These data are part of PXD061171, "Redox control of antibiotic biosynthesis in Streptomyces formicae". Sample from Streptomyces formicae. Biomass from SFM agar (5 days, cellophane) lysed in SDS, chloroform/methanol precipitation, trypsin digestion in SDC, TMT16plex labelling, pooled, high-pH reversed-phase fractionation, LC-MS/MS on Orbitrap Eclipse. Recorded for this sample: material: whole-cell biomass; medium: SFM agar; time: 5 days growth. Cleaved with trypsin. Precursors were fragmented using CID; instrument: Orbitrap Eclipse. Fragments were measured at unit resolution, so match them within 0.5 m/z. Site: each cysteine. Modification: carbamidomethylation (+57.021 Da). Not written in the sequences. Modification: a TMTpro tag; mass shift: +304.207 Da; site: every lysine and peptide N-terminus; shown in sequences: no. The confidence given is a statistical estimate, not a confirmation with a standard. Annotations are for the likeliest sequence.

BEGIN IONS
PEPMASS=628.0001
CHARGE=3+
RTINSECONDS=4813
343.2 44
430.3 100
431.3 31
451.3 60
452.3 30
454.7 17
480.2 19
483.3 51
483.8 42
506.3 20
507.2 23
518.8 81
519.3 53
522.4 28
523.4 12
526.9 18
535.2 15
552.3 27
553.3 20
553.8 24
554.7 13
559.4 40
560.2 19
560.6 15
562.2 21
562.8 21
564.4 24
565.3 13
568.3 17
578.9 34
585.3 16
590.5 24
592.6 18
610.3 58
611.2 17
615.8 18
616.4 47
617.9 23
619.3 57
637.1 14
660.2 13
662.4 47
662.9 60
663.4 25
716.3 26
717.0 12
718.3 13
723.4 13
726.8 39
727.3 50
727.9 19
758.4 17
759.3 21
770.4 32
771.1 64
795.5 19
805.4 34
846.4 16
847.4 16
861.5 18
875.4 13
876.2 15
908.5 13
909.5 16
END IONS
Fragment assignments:
343.2  y3
430.3  y4
559.4  y5
759.3  y7
846.4  y8
795.5  b4
908.5  b5
518.8  b7^2+
662.4  b10^2+
727.3  b11^2+
770.4  b12^2+
431.3  y4 M+1
560.2  y5 M+1
Rank 1: LFTELGASEAESPAR
Confidence: 90%
Mods: only the fixed ones
Mass error: -1.0 ppm
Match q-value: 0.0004
Observed mass: 1880.978 Da